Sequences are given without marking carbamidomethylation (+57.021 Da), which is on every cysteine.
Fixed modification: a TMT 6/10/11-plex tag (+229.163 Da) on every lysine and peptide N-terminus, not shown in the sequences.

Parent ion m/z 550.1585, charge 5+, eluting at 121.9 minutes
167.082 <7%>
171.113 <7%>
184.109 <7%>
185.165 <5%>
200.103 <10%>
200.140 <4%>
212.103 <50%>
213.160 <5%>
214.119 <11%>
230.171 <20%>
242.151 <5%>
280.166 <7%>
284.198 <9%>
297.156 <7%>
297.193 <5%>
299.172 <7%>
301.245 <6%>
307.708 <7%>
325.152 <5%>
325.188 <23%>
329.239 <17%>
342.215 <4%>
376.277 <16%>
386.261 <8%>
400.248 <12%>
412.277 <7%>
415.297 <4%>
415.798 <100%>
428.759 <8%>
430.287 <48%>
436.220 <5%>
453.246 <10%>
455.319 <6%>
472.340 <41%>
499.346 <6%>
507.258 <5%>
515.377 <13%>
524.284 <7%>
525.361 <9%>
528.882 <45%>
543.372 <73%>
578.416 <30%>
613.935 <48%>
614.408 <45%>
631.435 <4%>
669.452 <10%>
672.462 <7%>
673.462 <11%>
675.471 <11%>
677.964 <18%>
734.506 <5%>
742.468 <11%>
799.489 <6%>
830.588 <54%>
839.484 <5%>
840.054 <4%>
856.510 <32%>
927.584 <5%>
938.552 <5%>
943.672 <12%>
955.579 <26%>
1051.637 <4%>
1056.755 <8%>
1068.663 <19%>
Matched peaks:
ion	m/z
int AV	171.113
int PN-CO	184.109
int VL-CO	185.165
int AQ	200.103
int PN	212.103
int VL	213.160
int GGV	214.119
intact tag	230.171
int IQ	242.151
int AVL	284.198
int QAV	299.172
a(1)	301.245
int LPN	325.188
b(1)	329.239
y(1)	376.277
b(2)-H2O	412.277
y(3) 2+	415.798
b(2)	430.287
int PNIQ	453.246
int PK	455.319
y(4) 2+	472.340
a(3)	515.377
int PNIQA	524.284
b(3)-H2O	525.361
y(5) 2+	528.882
b(3)	543.372
y(6) 2+	578.416
y(7) 2+	613.935
b(4)	614.408
y(8)-NH3 2+	669.452
y(8) 2+	677.964
y(9) 2+	734.506
b(5)	742.468
b(6)	799.489
y(3)	830.588
b(7)-NH3	839.484
y(11) 2+	840.054
b(7)	856.510
a(8)	927.584
b(8)-NH3	938.552
y(4)	943.672
b(8)	955.579
b(9)-NH3	1051.637
y(5)	1056.755
b(9)	1068.663
Peptide: VTIAQGGVLPNIQAVLLPKK, probability 99%
Formula: C119[13C]12H227N28[15N]3O31
Monoisotopic mass: 2745.7453 Da
Precursor error: +3.9 ppm
Bond coverage: 17 of 19
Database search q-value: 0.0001

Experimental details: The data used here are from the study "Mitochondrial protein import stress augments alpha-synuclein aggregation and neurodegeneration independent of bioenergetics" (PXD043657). The specimen is from Mus musculus. Recorded for this sample: material: spinal cord, Triton X-100 insoluble fraction; extract: 0.5% Triton X-100 insoluble fraction. Protein cleavage by trypsin. The instrument was Orbitrap Fusion Lumos.